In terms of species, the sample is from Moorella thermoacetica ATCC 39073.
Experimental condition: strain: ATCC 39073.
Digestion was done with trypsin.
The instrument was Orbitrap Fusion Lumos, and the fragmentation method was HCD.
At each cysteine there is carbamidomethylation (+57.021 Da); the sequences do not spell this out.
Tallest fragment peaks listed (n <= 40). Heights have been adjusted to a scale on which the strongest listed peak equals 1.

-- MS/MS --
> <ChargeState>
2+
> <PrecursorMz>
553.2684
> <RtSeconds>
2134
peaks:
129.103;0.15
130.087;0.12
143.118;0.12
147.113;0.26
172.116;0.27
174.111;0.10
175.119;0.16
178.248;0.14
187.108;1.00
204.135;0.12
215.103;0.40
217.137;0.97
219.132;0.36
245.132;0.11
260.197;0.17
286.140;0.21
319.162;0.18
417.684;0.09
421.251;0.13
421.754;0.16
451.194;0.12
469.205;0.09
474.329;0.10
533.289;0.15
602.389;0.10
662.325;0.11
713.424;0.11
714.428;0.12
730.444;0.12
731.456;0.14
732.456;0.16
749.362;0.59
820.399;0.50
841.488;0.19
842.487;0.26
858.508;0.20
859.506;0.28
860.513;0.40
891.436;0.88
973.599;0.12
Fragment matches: y1 at 175.119, a2 at 187.108, b2 at 215.103, b3 at 286.140, y4 at 533.289, y5 at 662.325, y6 at 749.362, y7 at 820.399, y8 at 891.436
Best match: DVAASENIMR, secure
Modifications: none
Elemental formula: C44H76N14O17S
Theoretical neutral mass: 1104.5234 Da
Mass error: -1.0 ppm
Cleavages seen: 6 of 9
Observed mass: 1104.522 Da
Likely interfering peptide: MIQQQTLLK [z=2] - y1 at 147.113, b2 at 245.132, y2 at 260.197, y4 at 474.329, y5 at 602.389, y6 at 730.444, y7 at 858.508